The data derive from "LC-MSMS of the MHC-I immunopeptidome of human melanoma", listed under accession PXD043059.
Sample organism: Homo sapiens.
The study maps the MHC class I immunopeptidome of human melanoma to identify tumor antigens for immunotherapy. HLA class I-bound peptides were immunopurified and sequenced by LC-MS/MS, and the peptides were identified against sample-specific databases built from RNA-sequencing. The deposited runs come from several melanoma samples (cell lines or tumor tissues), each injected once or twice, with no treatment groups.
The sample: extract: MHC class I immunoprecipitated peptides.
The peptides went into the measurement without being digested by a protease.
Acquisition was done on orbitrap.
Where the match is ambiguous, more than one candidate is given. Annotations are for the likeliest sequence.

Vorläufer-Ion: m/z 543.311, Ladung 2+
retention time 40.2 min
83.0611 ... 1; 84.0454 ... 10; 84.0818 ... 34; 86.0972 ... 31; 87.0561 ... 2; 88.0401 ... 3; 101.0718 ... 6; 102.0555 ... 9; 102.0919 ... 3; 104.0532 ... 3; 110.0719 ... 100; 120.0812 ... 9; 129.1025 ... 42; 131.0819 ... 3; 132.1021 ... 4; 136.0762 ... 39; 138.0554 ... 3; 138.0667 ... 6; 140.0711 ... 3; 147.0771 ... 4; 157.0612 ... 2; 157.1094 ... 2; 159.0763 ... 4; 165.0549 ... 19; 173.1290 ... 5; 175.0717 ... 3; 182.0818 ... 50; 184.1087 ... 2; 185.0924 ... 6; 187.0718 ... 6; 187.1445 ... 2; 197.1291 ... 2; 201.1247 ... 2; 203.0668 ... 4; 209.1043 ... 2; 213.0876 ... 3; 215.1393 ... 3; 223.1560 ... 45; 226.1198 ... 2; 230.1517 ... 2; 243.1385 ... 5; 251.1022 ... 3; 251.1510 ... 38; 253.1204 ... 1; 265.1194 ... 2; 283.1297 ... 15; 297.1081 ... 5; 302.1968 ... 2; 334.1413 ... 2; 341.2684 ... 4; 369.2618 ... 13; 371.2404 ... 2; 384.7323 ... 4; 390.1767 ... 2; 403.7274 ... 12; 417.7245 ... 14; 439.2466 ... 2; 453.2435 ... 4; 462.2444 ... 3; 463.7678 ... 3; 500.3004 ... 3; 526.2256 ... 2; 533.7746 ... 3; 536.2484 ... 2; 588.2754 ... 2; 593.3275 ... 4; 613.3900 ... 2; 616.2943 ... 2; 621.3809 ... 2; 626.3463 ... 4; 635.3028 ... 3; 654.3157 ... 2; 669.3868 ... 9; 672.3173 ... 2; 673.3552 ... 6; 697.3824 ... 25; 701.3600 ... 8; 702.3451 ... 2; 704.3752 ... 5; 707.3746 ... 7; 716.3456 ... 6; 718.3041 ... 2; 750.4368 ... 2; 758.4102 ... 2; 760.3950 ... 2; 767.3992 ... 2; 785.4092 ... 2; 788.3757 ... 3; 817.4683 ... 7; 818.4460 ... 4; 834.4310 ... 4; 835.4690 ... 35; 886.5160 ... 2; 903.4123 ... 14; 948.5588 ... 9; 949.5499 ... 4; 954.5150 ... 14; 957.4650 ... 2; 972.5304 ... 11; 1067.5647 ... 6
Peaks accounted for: 84.0454 imm. E-H2O; 84.0818 imm. K-NH3; 86.0972 imm. L/I; 87.0561 imm. N; 102.0555 imm. E; 110.0719 imm. H; 120.0812 imm. F; 132.1021 y(1); 223.1560 a(2); 243.1385 y(2)-H2O; 251.1510 b(2); 334.1413 int FGE; 371.2404 int KNK; 384.7323 b(6)^2; 593.3275 y(5); 621.3809 b(5); 707.3746 y(6); 750.4368 b(6)-H2O; 817.4683 y(7)-H2O; 818.4460 y(7)-NH3; 835.4690 y(7); 948.5588 y(8); 954.5150 b(8)
Proposed peptide: HLKNKFGEL (0.99)
PTMs: none | Elemental formula: C50H80N14O13 | Bonds covered: 7 of 8 | Protein: Mediator of RNA polymerase II transcription subunit 12 (MED12, Q93074) | Protein positions: 984-992 | Species: Homo sapiens | Order not shown by the fragments: G7-E8